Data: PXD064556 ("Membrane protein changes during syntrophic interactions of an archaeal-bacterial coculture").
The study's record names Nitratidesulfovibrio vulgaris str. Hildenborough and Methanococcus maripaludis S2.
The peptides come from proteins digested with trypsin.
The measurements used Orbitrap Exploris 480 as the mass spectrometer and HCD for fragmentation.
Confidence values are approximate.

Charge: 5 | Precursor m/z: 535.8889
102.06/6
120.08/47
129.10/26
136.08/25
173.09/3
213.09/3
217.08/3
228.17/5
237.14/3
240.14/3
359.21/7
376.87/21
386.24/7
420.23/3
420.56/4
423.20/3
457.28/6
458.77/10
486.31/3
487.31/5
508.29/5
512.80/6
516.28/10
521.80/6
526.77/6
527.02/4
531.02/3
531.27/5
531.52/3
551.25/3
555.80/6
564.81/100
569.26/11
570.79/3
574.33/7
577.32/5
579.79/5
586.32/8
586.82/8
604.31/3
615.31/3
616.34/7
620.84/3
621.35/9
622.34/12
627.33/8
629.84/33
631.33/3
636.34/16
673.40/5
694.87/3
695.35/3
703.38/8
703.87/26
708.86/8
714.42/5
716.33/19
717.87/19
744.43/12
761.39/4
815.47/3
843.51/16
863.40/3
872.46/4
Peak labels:
mz,ion
564.81,y10++
136.08,Y immonium
376.87,y10+++
717.87,b13++
636.34,b12++
744.43,y6
458.77,y8++
516.28,y9++
621.35,y11++
708.86,b13-H2O++
627.33,b12-H2O++
386.24,int KEK
359.21,y3
616.34,y5
555.80,y10-H2O++
457.28,int AKEK
102.06,E immonium
487.31,y4
579.79,b11++
872.46,b7
570.79,b11-H2O++
615.31,b5
217.08,int ES
173.09,int TA
815.47,y7
213.09,int PD
What it could be:
- RLESEEKTAGGLYIPDTAKEKPSR, probability 0.99
Mods: none
Chemical formula: C115H191N33O40
Precursor mass error: +5.8 ppm
Matched intensity: 48%
Bond coverage: 13 of 23
Measured neutral mass: 2674.408 Da